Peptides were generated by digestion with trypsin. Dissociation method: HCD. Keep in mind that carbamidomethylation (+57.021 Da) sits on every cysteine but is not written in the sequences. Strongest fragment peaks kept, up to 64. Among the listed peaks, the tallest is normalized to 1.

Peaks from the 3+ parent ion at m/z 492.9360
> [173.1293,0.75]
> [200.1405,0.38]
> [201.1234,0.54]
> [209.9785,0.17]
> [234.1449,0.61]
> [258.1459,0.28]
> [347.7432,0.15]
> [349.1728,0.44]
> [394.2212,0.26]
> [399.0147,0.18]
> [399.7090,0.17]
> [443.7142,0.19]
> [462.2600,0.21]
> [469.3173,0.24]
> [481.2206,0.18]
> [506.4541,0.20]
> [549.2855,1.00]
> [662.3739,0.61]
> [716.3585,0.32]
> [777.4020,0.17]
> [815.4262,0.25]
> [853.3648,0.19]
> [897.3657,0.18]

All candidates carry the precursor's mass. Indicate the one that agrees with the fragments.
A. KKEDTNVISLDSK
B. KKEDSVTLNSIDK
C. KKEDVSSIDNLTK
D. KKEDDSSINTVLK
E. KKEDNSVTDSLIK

Final answer: A, KKEDTNVISLDSK. How many b and y ions does each candidate match? 7 for A, 1 for B, 0 for C, 0 for D and 0 for E.

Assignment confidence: almost certain, 99%
Fragment matches: 173.1293 -> int. IS-CO; 201.1234 -> int. IS; 234.1449 -> y2; 258.1459 -> int. KE; 349.1728 -> y3; 462.2600 -> y4; 549.2855 -> y5; 662.3739 -> y6; 716.3585 -> b6; 815.4262 -> b7